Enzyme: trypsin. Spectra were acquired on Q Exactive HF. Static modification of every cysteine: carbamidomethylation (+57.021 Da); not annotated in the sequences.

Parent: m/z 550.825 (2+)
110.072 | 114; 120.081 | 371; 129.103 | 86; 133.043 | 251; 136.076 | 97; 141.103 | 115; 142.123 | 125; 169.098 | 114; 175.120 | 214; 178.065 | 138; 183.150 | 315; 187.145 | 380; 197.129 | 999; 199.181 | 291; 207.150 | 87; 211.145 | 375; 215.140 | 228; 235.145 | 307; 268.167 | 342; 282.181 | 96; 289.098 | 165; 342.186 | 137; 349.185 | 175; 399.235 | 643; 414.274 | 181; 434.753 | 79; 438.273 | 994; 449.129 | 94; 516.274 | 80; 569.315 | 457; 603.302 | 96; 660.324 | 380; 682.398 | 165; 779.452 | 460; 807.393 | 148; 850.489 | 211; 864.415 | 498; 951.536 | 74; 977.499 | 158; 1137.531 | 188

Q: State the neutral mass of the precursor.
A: 1099.635 Da, from (m/z − 1.00728) × 2.

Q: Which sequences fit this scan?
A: MLPARLPFR
Probability correct: 0.98
Next best: none found

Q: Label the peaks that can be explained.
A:
ion	m/z
imm F	120.081
y1	175.120
b3	342.186
b5	569.315
b6	682.398
b7	779.452

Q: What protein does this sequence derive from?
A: Nitric oxide-associated protein 1 (NOA1, Q8NC60), residues 1 to 9.

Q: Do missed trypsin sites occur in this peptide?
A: Missed cleavages: 1; C-terminal to R5.

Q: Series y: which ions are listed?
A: y1.